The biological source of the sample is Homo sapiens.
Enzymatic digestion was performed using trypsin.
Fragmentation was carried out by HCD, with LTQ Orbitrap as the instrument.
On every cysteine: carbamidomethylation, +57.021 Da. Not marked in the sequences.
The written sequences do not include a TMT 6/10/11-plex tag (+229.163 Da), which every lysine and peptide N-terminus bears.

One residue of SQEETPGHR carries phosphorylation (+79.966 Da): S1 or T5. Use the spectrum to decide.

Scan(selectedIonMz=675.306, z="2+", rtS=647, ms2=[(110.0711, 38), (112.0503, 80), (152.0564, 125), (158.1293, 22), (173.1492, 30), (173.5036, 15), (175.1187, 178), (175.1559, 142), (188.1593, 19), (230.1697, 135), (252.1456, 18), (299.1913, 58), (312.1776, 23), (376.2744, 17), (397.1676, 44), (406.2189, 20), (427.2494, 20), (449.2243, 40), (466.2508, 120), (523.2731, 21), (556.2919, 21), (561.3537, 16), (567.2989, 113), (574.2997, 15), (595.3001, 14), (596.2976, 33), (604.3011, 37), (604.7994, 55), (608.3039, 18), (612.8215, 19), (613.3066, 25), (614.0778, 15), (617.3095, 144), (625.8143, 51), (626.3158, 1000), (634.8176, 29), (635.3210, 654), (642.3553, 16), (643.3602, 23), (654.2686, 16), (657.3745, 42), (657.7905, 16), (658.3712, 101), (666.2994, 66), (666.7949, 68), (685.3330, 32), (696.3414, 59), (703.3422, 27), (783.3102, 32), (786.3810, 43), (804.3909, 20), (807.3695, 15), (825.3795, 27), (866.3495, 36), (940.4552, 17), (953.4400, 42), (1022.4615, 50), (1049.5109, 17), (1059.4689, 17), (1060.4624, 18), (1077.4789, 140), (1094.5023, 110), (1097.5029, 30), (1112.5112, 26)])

The site of modification is S1; the peptide is S[Phospho]QEETPGHR. Compatible with b1 at 397.1676, y5 at 567.2989 and y6 at 696.3414: S1. Not compatible: T5.

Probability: 99%
Interpreted peaks: [(626.3158, "precursor-H3PO4^2+"), (175.1187, "y1"), (230.1697, "whole tag"), (466.2508, "y4"), (567.2989, "y5"), (666.7949, "precursor-NH3^2+"), (666.2994, "precursor-H2O^2+"), (696.3414, "y6"), (397.1676, "b1"), (786.3810, "b5-H3PO4"), (953.4400, "y8"), (449.2243, "y4-NH3"), (110.0711, "immonium H"), (866.3495, "b5-H2O"), (783.3102, "b4"), (685.3330, "b4-H3PO4"), (825.3795, "y7"), (312.1776, "y2"), (556.2919, "b3-H3PO4"), (427.2494, "b2-H3PO4"), (940.4552, "b7-H3PO4"), (654.2686, "b3"), (807.3695, "y7-H2O")]